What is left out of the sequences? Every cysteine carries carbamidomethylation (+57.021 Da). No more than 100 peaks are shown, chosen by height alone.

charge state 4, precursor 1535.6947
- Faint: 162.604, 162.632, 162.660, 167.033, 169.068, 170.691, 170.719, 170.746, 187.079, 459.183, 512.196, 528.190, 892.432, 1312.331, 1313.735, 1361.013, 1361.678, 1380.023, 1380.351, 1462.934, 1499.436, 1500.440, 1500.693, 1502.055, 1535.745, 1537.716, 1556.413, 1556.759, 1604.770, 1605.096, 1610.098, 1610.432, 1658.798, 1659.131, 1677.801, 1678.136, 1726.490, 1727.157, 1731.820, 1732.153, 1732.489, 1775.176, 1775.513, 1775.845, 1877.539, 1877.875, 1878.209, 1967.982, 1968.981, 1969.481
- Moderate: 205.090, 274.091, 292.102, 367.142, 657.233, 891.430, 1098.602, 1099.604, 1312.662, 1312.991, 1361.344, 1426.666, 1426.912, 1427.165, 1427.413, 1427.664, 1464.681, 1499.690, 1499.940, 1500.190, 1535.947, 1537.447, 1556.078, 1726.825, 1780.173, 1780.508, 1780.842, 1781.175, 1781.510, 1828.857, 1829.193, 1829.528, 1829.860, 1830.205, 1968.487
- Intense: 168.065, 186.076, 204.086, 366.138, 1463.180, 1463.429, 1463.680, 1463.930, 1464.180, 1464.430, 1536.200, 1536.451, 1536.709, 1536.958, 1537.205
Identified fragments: no ion series assigned
Candidates, best first: unknown
Observed mass: 6138.750 Da

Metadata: Digestion: trypsin. Method used for fragmentation: HCD.